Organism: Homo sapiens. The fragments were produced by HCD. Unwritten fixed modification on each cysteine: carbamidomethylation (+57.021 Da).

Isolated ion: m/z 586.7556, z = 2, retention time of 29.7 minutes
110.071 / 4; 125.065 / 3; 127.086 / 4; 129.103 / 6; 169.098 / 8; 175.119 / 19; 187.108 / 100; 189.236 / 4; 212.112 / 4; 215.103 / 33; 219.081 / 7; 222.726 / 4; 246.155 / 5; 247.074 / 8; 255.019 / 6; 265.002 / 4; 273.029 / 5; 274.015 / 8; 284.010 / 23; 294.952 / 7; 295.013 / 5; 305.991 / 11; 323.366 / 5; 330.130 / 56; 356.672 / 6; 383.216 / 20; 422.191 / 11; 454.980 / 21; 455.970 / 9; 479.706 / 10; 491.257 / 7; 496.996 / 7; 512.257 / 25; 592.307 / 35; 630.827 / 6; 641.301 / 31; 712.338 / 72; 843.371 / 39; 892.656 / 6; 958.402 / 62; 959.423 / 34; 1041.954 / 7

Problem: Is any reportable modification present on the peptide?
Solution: Modifications to report: none.

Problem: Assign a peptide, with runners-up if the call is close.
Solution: DVDMAEEHAR
Est. probability: 0.99

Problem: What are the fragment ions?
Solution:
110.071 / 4 imm(H); 125.065 / 3 n/a; 127.086 / 4 n/a; 129.103 / 6 n/a; 169.098 / 8 n/a; 175.119 / 19 y1; 187.108 / 100 a2; 189.236 / 4 n/a; 212.112 / 4 n/a; 215.103 / 33 b2; 219.081 / 7 int DM-CO; 222.726 / 4 n/a; 246.155 / 5 y2; 247.074 / 8 int DM; 255.019 / 6 n/a; 265.002 / 4 n/a; 273.029 / 5 n/a; 274.015 / 8 n/a; 284.010 / 23 n/a; 294.952 / 7 n/a; 295.013 / 5 n/a; 305.991 / 11 n/a; 323.366 / 5 n/a; 330.130 / 56 b3; 356.672 / 6 y6++; 383.216 / 20 y3; 422.191 / 11 y7++; 454.980 / 21 n/a; 455.970 / 9 n/a; 479.706 / 10 y8++; 491.257 / 7 n/a; 496.996 / 7 n/a; 512.257 / 25 y4; 592.307 / 35 n/a; 630.827 / 6 n/a; 641.301 / 31 y5; 712.338 / 72 y6; 843.371 / 39 y7; 892.656 / 6 n/a; 958.402 / 62 y8; 959.423 / 34 n/a; 1041.954 / 7 n/a

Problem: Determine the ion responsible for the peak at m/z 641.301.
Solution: That's y5 at m/z 641.301, in other words the last 5 residues (EEHAR), charge 1+.